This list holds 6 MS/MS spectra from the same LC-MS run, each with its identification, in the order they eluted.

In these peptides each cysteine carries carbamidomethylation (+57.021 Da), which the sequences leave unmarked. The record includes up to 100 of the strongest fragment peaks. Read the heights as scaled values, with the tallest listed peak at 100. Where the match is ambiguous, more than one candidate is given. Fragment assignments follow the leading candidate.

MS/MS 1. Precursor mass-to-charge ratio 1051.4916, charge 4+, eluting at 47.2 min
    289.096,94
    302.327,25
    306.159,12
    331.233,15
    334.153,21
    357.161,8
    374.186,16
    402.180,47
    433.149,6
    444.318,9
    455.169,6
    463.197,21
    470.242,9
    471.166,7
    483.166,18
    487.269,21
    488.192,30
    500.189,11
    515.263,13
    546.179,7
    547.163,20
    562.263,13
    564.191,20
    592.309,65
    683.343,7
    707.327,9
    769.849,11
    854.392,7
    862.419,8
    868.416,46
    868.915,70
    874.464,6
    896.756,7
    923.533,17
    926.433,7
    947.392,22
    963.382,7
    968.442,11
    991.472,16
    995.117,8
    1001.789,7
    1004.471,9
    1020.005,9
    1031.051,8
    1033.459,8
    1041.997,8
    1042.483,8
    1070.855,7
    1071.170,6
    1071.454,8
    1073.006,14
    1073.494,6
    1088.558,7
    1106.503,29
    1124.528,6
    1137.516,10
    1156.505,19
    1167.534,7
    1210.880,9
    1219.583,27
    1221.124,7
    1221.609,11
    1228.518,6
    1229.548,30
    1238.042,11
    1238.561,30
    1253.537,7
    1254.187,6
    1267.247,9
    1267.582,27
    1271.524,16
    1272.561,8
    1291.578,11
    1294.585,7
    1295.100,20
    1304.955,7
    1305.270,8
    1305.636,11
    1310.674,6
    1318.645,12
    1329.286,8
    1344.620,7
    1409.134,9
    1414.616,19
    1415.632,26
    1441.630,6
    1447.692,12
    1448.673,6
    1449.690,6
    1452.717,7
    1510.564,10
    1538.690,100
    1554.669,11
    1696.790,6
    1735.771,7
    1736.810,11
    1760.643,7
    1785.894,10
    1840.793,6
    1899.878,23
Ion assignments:
y_3 +IAK: 331.233
y_4 +I: 444.318
y_7 +CEE: 862.419
y_8 +E: 991.472
y_9 +D: 1106.503
y_10 +I: 1219.583
y_11 +V: 1318.645
y_12 +E: 1447.692
y_17²⁺: 1031.051
y_18²⁺ +D: 1088.558
y_20²⁺ +HK: 1221.124
y_30³⁺: 1229.548
y_31³⁺ +L: 1267.247
y_32³⁺ +L: 1304.955
b_3 +GCA: 289.096
b_4 +L: 402.180
b_5 +L: 515.263
b_11: 1228.518
b_15: 1760.643
a_4: 374.186
a_5: 487.269
y_31³⁺ 13C: 1267.582
Best match: GCALLGMECHVCCPDHKDFKPIKEVIDECEEIIAK as its M+2 isotope, very likely
Chemical formula: C178H286N48O57S6

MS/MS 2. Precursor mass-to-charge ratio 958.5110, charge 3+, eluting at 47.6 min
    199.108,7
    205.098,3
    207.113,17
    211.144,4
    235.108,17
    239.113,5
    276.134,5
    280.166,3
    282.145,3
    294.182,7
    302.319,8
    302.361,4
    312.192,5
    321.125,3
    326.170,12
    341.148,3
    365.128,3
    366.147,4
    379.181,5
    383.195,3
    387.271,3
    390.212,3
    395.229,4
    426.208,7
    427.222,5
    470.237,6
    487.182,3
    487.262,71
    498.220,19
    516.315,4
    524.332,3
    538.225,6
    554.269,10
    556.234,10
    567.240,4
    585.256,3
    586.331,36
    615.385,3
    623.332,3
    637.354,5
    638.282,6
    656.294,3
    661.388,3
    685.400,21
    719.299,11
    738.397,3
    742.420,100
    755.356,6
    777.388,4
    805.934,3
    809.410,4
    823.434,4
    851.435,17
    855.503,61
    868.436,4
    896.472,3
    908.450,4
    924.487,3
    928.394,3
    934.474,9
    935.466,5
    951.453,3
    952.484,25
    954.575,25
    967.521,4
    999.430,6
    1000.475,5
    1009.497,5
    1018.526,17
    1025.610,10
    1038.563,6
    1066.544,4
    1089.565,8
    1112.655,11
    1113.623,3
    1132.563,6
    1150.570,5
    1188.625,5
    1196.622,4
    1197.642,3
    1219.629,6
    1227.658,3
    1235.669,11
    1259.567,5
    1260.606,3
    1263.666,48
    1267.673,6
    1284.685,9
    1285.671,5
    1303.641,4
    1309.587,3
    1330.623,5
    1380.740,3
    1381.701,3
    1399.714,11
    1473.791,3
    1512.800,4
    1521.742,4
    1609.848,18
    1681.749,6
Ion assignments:
y_4: 390.212
y_5 +P: 487.262
y_6 +V: 586.331
y_7 +V: 685.400
y_8 +G: 742.420
y_9 +L: 855.503
y_10 +V: 954.575
y_11 +A: 1025.610
y_12 +S: 1112.655
y_13 +D: 1227.658
y_14 +G: 1284.685
y_15 +D: 1399.714
y_16 +L: 1512.800
y_17 +P: 1609.848
b_4: 426.208
b_5 +Q: 554.269
b_6²⁺ +P: 326.170
b_8 +TV: 851.435
b_9 +T: 952.484
b_11 +PT: 1150.570
b_12 +L: 1263.666
b_14 +PL: 1473.791
b_16²⁺ +DG: 823.434
b_20²⁺: 1009.497
y_5-NH3: 470.237
y_14-NH3: 1267.673
y_15-H2O: 1381.701
b_4-NH3²⁺: 205.098
b_9-H2O: 934.474
b_9-NH3: 935.466
b_11-H2O: 1132.563
b_12-H2O²⁺: 623.332
b_19-NH3²⁺: 951.453
a_9: 924.487
a_12: 1235.669
internal PT: 199.108
internal LP: 211.144
internal PTL-H2O: 294.182
internal PTL: 312.192
internal PDQ: 341.148
internal PLDG: 383.195
internal PLDGD: 498.220
internal PTLPLD: 637.354
Best match: GRPDQPTVTPTLPLDGDSAVLGVVPGSAR as its M+1 isotope, near certain
Chemical formula: C124H206N36O42

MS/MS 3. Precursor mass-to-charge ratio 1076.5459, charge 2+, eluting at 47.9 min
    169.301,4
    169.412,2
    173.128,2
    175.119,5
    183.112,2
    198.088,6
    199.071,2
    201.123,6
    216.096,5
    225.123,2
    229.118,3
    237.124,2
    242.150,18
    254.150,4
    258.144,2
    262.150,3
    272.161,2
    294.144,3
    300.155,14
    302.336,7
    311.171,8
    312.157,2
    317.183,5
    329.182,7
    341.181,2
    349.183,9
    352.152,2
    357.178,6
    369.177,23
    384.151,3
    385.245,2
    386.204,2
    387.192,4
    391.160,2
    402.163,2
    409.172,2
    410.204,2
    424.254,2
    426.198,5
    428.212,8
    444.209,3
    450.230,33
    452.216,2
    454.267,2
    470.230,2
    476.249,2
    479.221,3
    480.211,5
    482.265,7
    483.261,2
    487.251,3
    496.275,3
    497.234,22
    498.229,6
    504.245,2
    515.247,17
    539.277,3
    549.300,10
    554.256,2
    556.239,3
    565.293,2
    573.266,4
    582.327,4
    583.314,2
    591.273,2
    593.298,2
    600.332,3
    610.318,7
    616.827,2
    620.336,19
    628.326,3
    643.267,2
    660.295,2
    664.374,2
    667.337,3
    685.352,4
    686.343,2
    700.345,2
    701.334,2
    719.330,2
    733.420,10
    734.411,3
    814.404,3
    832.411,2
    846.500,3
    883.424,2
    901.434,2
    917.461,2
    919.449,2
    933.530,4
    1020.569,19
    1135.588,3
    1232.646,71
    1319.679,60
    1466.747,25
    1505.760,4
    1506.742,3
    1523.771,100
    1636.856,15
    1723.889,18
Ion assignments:
y_1 +R: 175.119
y_2 +S: 262.150
y_3 +S: 349.183
y_4 +T: 450.230
y_5 +V: 549.300
y_6 +A: 620.336
y_7 +I: 733.420
y_8 +I: 846.500
y_9 +S: 933.530
y_10 +S: 1020.569
y_11 +D: 1135.588
y_12 +P: 1232.646
y_12²⁺: 616.827
y_13 +S: 1319.679
y_14 +F: 1466.747
y_15 +G: 1523.771
y_16 +I: 1636.856
y_17 +S: 1723.889
b_3 +ADI: 300.155
b_4 +Q: 428.212
b_5 +S: 515.247
b_6 +I: 628.326
b_7 +G: 685.352
b_8 +F: 832.411
b_9 +S: 919.449
y_15-H2O: 1505.760
y_15-NH3: 1506.742
y_18-H2O²⁺: 917.461
b_4-H2O: 410.204
b_5-H2O: 497.234
b_6-H2O: 610.318
b_7-H2O: 667.337
b_8-H2O: 814.404
b_9-H2O: 901.434
a_3: 272.161
a_5: 487.251
a_6: 600.332
internal SI-CO: 173.128
internal SI-H2O: 183.112
internal QS-H2O: 198.088
internal SI: 201.123
internal QS: 216.096
internal DI: 229.118
internal IQ: 242.150
internal SIG: 258.144
internal IQS-H2O: 311.171
internal IQS: 329.182
internal DIQ: 357.178
internal SIIA: 385.245
internal QSIG: 386.204
internal DIQS: 444.209
Best match: ADIQSIGFSPDSSIIAVTSSR as its M+1 isotope, near certain
Chemical formula: C92H151N25O34

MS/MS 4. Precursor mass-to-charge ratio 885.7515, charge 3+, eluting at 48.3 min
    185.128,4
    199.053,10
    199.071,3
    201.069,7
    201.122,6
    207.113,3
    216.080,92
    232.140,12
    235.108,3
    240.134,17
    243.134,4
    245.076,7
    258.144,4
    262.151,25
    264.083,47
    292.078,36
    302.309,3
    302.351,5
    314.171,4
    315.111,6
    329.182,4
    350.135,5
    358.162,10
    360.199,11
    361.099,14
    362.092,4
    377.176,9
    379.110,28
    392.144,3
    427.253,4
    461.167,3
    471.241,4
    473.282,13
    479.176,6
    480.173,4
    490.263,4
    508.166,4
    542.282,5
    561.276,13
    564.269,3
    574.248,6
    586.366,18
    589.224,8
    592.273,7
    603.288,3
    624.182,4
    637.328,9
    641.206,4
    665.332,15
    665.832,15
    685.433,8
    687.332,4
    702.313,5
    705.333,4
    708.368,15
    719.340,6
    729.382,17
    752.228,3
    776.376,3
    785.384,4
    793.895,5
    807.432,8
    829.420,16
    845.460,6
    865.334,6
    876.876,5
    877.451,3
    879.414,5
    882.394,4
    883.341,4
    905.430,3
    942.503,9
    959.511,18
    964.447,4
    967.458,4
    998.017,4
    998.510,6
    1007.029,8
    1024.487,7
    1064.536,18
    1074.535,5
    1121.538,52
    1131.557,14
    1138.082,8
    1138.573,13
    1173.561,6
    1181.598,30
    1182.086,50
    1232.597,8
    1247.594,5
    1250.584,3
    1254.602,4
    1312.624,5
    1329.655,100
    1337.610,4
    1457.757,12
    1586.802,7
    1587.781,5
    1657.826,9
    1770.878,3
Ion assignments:
y_2 +GR: 232.140
y_3 +Q: 360.199
y_4 +L: 473.282
y_5 +L: 586.366
y_6 +V: 685.433
y_7 +C: 845.460
y_8 +N: 959.511
y_9 +D: 1074.535
y_10 +G: 1131.557
y_11 +T: 1232.597
y_12 +P: 1329.655
y_12²⁺: 665.332
y_13 +K: 1457.757
y_13²⁺: 729.382
y_14 +E: 1586.802
y_14²⁺: 793.895
y_15 +A: 1657.826
y_15²⁺: 829.420
y_17²⁺ +LL: 942.503
y_18²⁺ +E: 1007.029
y_19²⁺ +D: 1064.536
y_20²⁺ +F: 1138.082
y_21²⁺ +S: 1181.598
b_2 +CM: 292.078
b_3 +S: 379.110
b_5 +FD: 641.206
b_7 +EL: 883.341
y_12-NH3: 1312.624
y_14-NH3²⁺: 785.384
y_16-NH3²⁺: 877.451
y_18-H2O²⁺: 998.017
y_18-NH3²⁺: 998.510
b_3-H2O: 361.099
b_4-H2O: 508.166
b_6-H2O: 752.228
b_7-H2O: 865.334
b_12-H2O²⁺: 702.313
a_2: 264.083
p-NH3³⁺: 879.414
internal LA: 185.128
internal SF-CO: 207.113
internal SF: 235.108
internal EK-H2O: 240.134
internal EL: 243.134
internal DE: 245.076
internal EK: 258.144
internal LAE: 314.171
internal AEK: 329.182
internal SFD: 350.135
internal DEL: 358.162
internal FDE: 392.144
internal ELLA: 427.253
internal DELL: 471.241
internal SFDE: 479.176
y_12²⁺ 13C: 665.832
Best match: CMSFDELLAEKPTGDNCVLLQGR as its M+2 isotope, near certain
Chemical formula: C111H181N31O38S3

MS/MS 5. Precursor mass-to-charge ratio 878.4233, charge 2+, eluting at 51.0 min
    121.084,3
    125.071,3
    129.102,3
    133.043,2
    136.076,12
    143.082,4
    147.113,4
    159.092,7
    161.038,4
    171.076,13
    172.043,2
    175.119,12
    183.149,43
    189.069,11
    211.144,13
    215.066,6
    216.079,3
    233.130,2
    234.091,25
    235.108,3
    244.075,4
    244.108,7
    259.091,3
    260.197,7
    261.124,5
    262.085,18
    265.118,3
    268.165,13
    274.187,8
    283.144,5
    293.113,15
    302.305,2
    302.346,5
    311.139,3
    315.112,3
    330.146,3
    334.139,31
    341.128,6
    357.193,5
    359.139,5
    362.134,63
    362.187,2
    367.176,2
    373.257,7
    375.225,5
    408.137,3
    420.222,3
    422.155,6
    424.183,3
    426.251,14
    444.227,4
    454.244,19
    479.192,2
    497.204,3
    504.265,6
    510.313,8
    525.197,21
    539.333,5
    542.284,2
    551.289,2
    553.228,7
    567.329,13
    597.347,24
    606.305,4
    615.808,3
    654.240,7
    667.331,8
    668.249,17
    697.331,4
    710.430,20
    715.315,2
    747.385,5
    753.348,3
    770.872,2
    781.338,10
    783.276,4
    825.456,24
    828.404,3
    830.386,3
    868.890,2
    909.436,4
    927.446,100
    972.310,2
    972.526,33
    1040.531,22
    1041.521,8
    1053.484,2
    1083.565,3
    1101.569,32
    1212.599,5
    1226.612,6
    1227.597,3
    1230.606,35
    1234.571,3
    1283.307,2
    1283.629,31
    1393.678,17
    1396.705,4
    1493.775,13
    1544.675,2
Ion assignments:
y_1 +K: 147.113
y_2 +L: 260.197
y_3 +D: 375.225
y_4 +E: 504.265
y_5 +Y: 667.331
y_6 +Y: 830.386
y_7 +P: 927.446
y_8 +I: 1040.531
y_9 +W: 1226.612
y_10 +G: 1283.629
y_11 +I: 1396.705
y_12 +P: 1493.775
y_12²⁺: 747.385
b_2 +CT: 262.085
b_3 +P: 359.139
b_6 +IGW: 715.315
b_7 +I: 828.404
y_1-H2O: 129.102
y_7-H2O: 909.436
b_2-H2O: 244.075
b_3-H2O: 341.128
a_1: 133.043
a_2: 234.091
internal PIG: 268.165
internal IGW: 357.193
internal YED: 408.137
internal PYY: 424.183
internal PIGW: 454.244
internal PYYE: 553.228
internal PIGWI: 567.329
internal PYYEDL: 781.338
imm(Y): 136.076
imm(W): 159.092
Best match: CTPIGWIPYYEDLK as its M+1 isotope, near certain
Chemical formula: C83H119N17O23S

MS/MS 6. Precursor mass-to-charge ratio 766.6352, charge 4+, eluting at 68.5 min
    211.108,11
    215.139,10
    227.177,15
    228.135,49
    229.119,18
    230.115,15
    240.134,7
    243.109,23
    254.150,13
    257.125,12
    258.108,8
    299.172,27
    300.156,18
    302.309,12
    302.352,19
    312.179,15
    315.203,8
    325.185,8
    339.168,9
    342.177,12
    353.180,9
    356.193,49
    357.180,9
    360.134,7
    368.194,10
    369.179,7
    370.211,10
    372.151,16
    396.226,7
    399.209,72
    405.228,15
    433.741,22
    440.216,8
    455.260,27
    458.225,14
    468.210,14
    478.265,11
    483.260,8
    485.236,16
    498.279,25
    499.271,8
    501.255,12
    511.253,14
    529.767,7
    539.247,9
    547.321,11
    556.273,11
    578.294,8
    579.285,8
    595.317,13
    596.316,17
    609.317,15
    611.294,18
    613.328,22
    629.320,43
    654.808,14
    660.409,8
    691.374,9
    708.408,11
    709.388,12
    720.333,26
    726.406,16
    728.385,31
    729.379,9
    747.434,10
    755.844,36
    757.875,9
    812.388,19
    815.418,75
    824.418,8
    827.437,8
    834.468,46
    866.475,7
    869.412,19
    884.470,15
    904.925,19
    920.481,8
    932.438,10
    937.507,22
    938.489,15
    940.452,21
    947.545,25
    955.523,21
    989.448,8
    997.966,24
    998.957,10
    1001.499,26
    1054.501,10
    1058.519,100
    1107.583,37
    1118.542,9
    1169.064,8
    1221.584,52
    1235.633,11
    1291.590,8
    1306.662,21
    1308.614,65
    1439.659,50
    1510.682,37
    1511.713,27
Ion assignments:
y_2 +HR: 312.179
y_3 +S: 399.209
y_4 +V: 498.279
y_5 +M: 629.320
y_6 +V: 728.385
y_7 +S: 815.418
y_8 +W: 1001.499
y_8²⁺: 501.255
y_9 +G: 1058.519
y_9²⁺: 529.767
y_10 +Y: 1221.584
y_10²⁺: 611.294
y_11 +S: 1308.614
y_11²⁺: 654.808
y_12 +M: 1439.659
y_12²⁺: 720.333
y_13 +A: 1510.682
y_13²⁺: 755.844
y_14²⁺ +L: 812.388
y_15²⁺ +N: 869.412
y_16²⁺ +A: 904.925
y_17²⁺ +A: 940.452
y_18²⁺ +D: 997.966
y_19²⁺ +I: 1054.501
y_21²⁺ +GA: 1118.542
y_22²⁺ +T: 1169.064
b_2 +IN: 228.135
b_3 +Q: 356.193
b_4 +V: 455.260
b_6 +GT: 613.328
b_7 +I: 726.406
b_9 +TG: 884.470
b_10 +A: 955.523
y_11-NH3: 1291.590
y_18-NH3²⁺: 989.448
b_2-NH3: 211.108
b_3-NH3: 339.168
b_6-H2O: 595.317
b_7-H2O: 708.408
b_7-NH3: 709.388
b_9-H2O: 866.475
b_10-H2O: 937.507
b_10-NH3: 938.489
internal TI: 215.139
internal ID: 229.119
internal TGA: 230.115
internal NQ: 243.109
internal AAN: 257.125
internal DAA: 258.108
internal ANL: 299.172
internal AID: 300.156
internal NQV: 342.177
internal DAAN: 372.151
b_6-H2O 13C: 596.316
Best match: INQVGTITGAIDAANLAMSYGWSVMVSHR as its M+1 isotope, near certain
Chemical formula: C133H212N38O41S2

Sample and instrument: The sample under study is from Giardia duodenalis assemblage B. The study tests how stable transfection with a plasmid expressing a foreign gene (E. coli glucuronidase A, GusA, with a puromycin resistance marker) changes the whole proteome of Giardia lamblia WBC6 trophozoites. Untransfected and GusA-transfected trophozoites were compared by label-free shotgun proteomics with three biological replicates each and three repeat injections. Sample conditions: strain: WBC6; material: trophozoites; genotype: wild type (untransfected); medium: modified TYI-S-33. Digestion enzyme: trypsin. Acquired on Q Exactive HF with HCD.